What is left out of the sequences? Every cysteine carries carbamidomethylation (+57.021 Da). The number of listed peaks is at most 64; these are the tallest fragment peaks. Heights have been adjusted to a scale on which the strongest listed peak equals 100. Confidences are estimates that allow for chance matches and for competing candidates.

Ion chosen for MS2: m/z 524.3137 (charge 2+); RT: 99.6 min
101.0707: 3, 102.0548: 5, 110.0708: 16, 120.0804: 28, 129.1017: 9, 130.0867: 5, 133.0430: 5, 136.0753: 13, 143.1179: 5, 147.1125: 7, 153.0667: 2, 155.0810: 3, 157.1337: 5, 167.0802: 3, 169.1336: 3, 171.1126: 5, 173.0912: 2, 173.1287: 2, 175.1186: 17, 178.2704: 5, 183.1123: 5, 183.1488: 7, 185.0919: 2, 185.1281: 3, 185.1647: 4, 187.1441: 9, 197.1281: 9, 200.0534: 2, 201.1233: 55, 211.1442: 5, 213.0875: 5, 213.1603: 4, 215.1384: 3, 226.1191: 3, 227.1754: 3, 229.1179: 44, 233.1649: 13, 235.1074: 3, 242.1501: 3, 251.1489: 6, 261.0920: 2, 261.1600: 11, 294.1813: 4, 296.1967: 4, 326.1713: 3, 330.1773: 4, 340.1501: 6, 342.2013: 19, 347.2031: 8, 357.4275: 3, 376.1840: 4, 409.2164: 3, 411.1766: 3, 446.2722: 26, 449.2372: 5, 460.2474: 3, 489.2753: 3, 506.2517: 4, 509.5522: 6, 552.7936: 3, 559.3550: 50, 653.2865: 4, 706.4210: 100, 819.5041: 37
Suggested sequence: DLLFIVTAR (prob. 99%)
Calculated mass: 1046.6124 Da
Mass error: +0.4 ppm
Intensity explained: 66%
Order not shown by the fragments: D1-L2, T7-A8
Marked peaks:
mz,ion
120.08,Imm-F
155.08,int. TA-H2O
173.09,int. TA
175.12,y1
185.16,int. IV-CO
201.12,a2
213.16,int. IV
227.18,int. LL
229.12,b2
233.16,int. LF-CO
261.16,int. LF
330.18,y3-NH3
342.20,b3
347.20,y3
446.27,y4
559.36,y5
706.42,y6
819.50,y7

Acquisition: The sample: organism: Cuerna striata; material: spermatostyles (pooled from several males); extract: SDS-PAGE gel slice, in-gel tryptic digest; fraction: gel slice 2. Digestion: trypsin. The instrument in this experiment was Orbitrap Fusion Lumos.